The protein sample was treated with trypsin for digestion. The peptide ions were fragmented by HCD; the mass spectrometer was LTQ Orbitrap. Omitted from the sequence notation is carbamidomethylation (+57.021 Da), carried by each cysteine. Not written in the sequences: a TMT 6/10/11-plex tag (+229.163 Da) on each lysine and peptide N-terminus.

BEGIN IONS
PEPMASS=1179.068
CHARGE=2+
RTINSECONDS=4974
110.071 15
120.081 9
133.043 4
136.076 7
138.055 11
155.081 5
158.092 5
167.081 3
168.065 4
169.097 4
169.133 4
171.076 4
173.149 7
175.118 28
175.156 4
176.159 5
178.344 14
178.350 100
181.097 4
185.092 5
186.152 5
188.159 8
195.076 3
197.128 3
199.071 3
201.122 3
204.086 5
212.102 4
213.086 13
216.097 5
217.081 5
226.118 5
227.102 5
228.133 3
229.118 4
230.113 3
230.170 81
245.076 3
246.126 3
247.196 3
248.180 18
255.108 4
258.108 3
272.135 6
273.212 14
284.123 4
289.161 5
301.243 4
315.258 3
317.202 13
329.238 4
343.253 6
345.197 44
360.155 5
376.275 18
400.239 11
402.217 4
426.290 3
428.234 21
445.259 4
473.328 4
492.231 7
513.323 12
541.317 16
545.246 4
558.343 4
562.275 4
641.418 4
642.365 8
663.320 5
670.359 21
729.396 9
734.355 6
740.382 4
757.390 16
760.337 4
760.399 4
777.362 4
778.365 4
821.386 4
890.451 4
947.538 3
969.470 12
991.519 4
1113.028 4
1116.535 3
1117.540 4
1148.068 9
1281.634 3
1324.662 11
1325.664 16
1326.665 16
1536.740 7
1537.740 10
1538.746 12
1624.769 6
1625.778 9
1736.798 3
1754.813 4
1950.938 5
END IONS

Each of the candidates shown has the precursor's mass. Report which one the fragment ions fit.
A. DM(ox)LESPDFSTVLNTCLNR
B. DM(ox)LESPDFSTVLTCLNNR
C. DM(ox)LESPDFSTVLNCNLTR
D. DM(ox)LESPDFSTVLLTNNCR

A = DM(ox)LESPDFSTVLNTCLNR. Looking at matched b and y ions, we get 12 for A, 10 for B, 10 for C and 9 for D.

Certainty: 99%
Fragment assignments:
ion	m/z
F immonium	120.08
C(cam) immonium	133.04
y1-NH3	158.09
y1	175.12
intact tag	230.17
y2-NH3	272.14
y2	289.16
a1	317.20
b1	345.20
b2-CH4SO	428.23
b2	492.23
b3-CH4SO	541.32
y4-NH3	545.25
y4	562.28
y5	663.32
b4-CH4SO	670.36
b4	734.36
b5-CH4SO	757.39
y6-NH3	760.34
y6	777.36
b5	821.39
y7	890.45
b7-CH4SO	969.47
b8-CH4SO	1116.54
b8-CH4SO M+1	1117.54
y11	1324.66
y11 M+1	1325.66
y11 M+2	1326.67
y13	1536.74
y13 M+1	1537.74
y13 M+2	1538.75